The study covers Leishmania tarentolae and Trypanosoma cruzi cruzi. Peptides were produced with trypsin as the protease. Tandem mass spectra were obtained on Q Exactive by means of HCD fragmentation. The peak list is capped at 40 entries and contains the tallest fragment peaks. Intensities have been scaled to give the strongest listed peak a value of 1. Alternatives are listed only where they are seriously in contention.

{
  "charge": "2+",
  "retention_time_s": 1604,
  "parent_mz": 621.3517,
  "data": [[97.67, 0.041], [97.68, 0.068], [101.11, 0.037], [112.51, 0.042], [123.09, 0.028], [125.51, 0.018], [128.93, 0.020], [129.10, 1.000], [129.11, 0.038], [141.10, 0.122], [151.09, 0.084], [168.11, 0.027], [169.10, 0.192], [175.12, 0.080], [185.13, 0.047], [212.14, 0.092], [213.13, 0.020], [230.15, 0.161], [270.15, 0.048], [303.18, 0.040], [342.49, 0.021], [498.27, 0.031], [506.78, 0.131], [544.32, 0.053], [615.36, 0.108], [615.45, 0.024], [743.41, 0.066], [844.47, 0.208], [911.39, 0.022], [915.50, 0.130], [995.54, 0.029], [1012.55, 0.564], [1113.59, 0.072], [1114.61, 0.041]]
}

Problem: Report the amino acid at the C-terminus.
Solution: R = arginine.

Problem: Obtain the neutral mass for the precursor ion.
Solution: The value is 1240.689 Da, the product of (m/z − 1.00728) and 2.

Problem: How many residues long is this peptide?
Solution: 11 residues long.

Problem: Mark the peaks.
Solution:
* 175.12 = y1
* 303.18 = y2
* 544.32 = y4
* 615.36 = y5
* 743.41 = y6
* 844.47 = y7
* 915.50 = y8
* 1012.55 = y9
* 506.78 = y9^2
* 1113.59 = y10
* 230.15 = b2
* 995.54 = y9-17
* 498.27 = y9-17^2
* 212.14 = b2-18
* 213.13 = b2-17
* 101.11 = a1
* 141.10 = int PA-28
* 169.10 = int PA
* 270.15 = int TPA
* 129.11 = immonium R

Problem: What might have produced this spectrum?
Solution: KTPATQAQLQR
Conf.: very high

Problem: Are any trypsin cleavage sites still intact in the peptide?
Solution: 1 left uncut: after K1.